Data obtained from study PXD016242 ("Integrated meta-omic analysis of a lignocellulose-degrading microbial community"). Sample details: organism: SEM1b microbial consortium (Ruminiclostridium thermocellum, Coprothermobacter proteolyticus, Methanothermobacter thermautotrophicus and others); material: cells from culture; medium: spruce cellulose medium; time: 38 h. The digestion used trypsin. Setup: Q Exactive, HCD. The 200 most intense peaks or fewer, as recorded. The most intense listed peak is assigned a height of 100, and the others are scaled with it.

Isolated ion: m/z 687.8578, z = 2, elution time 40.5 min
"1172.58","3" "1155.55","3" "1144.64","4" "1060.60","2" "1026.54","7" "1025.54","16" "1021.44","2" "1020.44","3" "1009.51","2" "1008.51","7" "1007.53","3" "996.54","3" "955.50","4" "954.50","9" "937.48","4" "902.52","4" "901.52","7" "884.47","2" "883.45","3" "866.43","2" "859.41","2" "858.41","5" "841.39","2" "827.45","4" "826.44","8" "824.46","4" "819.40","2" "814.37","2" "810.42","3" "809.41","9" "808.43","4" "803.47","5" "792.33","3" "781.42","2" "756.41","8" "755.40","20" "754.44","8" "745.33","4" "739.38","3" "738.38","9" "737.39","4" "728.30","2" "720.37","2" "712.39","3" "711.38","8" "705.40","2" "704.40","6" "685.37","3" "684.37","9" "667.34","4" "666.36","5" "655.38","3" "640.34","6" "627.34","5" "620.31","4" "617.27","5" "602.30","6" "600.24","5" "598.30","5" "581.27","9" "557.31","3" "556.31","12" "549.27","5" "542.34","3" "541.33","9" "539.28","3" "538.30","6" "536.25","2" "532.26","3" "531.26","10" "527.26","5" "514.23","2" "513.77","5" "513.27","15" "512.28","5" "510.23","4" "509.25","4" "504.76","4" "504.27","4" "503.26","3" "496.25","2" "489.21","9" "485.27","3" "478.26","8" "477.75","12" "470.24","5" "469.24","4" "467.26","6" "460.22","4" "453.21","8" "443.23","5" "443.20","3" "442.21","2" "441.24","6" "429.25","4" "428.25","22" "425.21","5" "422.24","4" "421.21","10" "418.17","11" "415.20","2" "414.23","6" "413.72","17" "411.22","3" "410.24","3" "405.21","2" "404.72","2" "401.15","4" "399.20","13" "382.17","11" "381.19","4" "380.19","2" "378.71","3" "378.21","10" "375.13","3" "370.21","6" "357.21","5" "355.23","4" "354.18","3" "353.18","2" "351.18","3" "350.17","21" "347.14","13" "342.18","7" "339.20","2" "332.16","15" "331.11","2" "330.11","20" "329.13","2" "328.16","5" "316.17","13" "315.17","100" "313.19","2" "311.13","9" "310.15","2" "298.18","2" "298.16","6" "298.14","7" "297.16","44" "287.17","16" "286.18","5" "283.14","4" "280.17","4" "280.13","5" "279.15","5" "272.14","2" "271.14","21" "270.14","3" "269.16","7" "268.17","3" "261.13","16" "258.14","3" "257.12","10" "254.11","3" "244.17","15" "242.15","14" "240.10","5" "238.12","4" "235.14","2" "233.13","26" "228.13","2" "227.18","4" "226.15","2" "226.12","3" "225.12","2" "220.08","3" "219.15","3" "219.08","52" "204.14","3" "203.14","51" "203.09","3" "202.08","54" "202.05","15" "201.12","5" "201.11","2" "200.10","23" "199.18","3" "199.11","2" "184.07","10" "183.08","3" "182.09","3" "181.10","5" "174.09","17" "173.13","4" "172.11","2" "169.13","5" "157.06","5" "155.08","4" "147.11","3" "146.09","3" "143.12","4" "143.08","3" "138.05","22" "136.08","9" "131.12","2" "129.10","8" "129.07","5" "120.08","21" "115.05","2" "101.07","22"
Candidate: NSILQQAAQAM[Oxidation]LA, confident
Elemental formula: C57H99N17O20S
Calculated monoisotopic mass: 1373.6973 Da
Mass error: +2.7 ppm
Bonds covered: 10 of 12
Species: Thermoclostridium stercorarium
Termini: one end was not made by the enzyme
Labelled peaks: 315.17 b3, 202.08 b2, 219.08 int AM[Oxidation], 203.14 y2, 297.16 b3-18, 233.13 int M[Oxidation]L-28, 200.10 int QA, 428.25 b4, 101.07 Imm-Q, 350.17 y3, 271.14 int QAA, 755.40 b7, 174.09 a2, 1025.54 b10, 261.13 int M[Oxidation]L, 287.17 a3, 332.16 y3-18, 242.15 int LQ, 347.14 int QAM[Oxidation], 399.20 int QQAA, 316.17 b3 13C, 556.31 b5, 418.17 int AQAM[Oxidation], 257.12 int QQ, 184.07 b2-18, 421.21 y4, 684.37 b6, 954.50 b9, 738.38 b7-17, 809.41 b8-17, 826.44 b8, 756.41 b7 13C, 298.14 b3-17, 1008.51 b10-17, 1026.54 b10 13C, 342.18 int AAQA, 370.21 int LQQ, 538.30 b5-18, 441.24 int LQQA, 298.16 b3-18 13C, 357.21 y4-64, 549.27 y5, 286.18 y3-64, 328.16 int QQA, 201.12 int SI, 627.34 y7-64, 666.36 b6-18, 737.39 b7-18, 667.34 b6-17, 955.50 b9 13C, 429.25 b4 13C, 355.23 int ILQ, 173.13 int SI-28, 808.43 b8-18, 827.45 b8 13C, 620.31 y6, 937.48 b9-17, 460.22 int QAM[Oxidation]L, 227.18 int IL, 685.37 b6 13C, 204.14 y2 13C, 739.38 b7-17 13C, 199.18 int IL-28, 557.31 b5 13C, 1155.55 b11-17, 1172.58 b11, 810.42 b8-17 13C, 411.22 b4-17, 220.08 int AM[Oxidation] 13C, 410.24 b4-18, 996.54 y10-64, 539.28 b5-17, 203.09 b2 13C, 143.08 int AA, 351.18 y3 13C, 1007.53 b10-18, 485.27 y5-64, 1009.51 b10-17 13C, 272.14 int QAA 13C, 819.40 y8, 172.11 int QA-28, 201.11 int QA 13C